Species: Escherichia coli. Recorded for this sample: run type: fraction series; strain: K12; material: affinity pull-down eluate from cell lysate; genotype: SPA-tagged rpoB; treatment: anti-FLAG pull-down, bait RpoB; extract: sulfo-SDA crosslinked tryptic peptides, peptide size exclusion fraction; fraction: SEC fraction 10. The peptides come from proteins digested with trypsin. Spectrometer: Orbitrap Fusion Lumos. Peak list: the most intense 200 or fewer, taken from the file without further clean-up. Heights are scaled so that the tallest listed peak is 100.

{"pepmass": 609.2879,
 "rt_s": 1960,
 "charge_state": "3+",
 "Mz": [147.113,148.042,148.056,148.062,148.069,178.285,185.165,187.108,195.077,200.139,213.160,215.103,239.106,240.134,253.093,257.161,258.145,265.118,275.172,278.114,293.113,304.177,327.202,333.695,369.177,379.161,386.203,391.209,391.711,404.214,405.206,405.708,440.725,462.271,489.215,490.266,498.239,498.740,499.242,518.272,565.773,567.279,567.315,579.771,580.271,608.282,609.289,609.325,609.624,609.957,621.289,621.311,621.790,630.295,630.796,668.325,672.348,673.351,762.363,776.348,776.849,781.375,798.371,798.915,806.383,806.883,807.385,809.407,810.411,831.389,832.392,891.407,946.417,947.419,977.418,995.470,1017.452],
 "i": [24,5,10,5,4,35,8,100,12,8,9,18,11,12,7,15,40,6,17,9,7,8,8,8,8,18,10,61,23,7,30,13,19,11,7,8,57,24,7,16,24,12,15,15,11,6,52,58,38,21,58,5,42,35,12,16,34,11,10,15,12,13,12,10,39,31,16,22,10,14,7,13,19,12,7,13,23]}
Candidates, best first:
#1 DVFRPGHADYTYEQK, 99%
Modified residues: none | Theoretical neutral mass: 1824.8431 Da | Cleavages seen: 11 of 14 | From protein: Chorismate synthase (aroC, P63610) | Location: 100-114 | Precursor neutral mass: 1824.842 Da | Order not fixed by the main ion series: D1-V2, F3-R4, P5-G6
Peak assignments: [(147.113, "y(1)+"), (187.108, "a(2)+"), (215.103, "b(2)+"), (257.161, "y(2)-H2O+"), (258.145, "y(2)-NH3+"), (265.118, "int(YT)"), (275.172, "y(2)+"), (293.113, "int(YE)"), (304.177, "int(FR)"), (386.203, "y(3)-H2O+"), (404.214, "y(3)+"), (405.206, "b(7)++"), (405.708, "b(7)++ isotope"), (440.725, "b(8)++"), (498.239, "b(9)++"), (498.740, "b(9)++ isotope"), (499.242, "b(9)++ 2nd isotope"), (518.272, "b(4)+"), (567.279, "y(4)+"), (579.771, "b(10)++"), (580.271, "b(10)++ isotope"), (609.289, "parent+++"), (609.624, "parent+++ isotope"), (609.957, "parent+++ 2nd isotope"), (621.289, "b(11)-H2O++"), (621.790, "b(11)-H2O++ isotope"), (630.295, "b(11)++"), (630.796, "b(11)++ isotope"), (668.325, "y(5)+"), (672.348, "b(6)+"), (673.351, "b(6)+ isotope"), (776.348, "b(13)++"), (776.849, "b(13)++ isotope"), (806.383, "y(13)++"), (806.883, "y(13)++ isotope"), (807.385, "y(13)++ 2nd isotope"), (809.407, "b(7)+"), (810.411, "b(7)+ isotope"), (831.389, "y(6)+"), (832.392, "y(6)+ isotope"), (946.417, "y(7)+"), (947.419, "y(7)+ isotope"), (995.470, "b(9)+"), (1017.452, "y(8)+")]